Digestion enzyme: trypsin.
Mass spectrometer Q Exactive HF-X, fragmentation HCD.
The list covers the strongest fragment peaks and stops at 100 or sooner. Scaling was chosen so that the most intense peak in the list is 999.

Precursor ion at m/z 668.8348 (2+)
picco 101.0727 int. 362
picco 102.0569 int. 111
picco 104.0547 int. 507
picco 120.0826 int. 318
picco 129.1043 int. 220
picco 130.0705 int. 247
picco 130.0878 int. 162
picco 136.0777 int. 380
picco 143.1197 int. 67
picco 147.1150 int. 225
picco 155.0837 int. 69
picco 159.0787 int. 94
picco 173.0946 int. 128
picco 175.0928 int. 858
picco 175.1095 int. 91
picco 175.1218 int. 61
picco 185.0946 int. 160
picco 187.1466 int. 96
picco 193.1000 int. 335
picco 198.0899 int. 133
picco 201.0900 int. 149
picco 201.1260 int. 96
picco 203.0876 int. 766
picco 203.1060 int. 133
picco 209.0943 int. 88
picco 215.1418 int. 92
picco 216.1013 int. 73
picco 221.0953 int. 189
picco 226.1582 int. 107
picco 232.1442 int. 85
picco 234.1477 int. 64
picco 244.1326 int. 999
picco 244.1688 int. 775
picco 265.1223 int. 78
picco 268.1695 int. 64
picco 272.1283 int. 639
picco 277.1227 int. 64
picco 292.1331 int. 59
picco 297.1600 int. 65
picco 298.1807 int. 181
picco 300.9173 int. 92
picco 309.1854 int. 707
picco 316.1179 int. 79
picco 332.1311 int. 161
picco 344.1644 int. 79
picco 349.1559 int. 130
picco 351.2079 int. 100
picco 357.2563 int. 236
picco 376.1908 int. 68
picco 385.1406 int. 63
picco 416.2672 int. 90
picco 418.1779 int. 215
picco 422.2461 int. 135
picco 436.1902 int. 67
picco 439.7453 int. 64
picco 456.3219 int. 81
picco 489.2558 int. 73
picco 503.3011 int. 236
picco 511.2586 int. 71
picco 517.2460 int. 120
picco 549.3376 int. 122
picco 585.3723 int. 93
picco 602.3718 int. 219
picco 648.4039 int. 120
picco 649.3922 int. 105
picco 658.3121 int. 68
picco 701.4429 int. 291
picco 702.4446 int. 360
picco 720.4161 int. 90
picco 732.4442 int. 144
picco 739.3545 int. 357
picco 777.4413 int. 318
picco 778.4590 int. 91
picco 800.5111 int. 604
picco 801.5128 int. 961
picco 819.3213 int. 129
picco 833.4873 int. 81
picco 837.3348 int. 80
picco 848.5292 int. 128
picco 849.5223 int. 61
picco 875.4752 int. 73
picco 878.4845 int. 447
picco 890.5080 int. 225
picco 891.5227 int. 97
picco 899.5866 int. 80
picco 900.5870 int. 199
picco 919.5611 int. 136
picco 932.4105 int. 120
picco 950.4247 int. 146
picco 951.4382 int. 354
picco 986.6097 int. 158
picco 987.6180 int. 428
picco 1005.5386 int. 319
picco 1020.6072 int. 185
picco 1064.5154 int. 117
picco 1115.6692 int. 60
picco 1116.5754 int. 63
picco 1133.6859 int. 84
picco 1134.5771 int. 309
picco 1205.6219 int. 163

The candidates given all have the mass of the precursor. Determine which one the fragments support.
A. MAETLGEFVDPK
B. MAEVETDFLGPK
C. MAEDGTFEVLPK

MAEDGTFEVLPK, labeled C. b and y ions matched in the spectrum: 7 for A, 7 for B and 12 for C.

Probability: 99%
Fragment assignments: E immonium 102.0569, M immonium 104.0547, F immonium 120.0826, y1-18 129.1043, y1-17 130.0878, y1 147.1150, a2 175.0928, b2 203.0876, y2-18 226.1582, y2 244.1688, int. AED 316.1179, b3 332.1311, y3 357.2563, int. FEV 376.1908, y4 456.3219, y5 585.3723, y6 732.4442, y7 833.4873, y8 890.5080, y9 1005.5386, y10-18 1116.5754, y10 1134.5771, y11 1205.6219
Looks chimeric with: GYQSVVVVSAIGR, 2+, precursor 667.88. Ions: y1 175.1218, b2 221.0953, y2 232.1442, b3 349.1559, y4 416.2672, b4 436.1902, y5 503.3011, y6 602.3718, y7 701.4429, y8 800.5111, y10 986.6097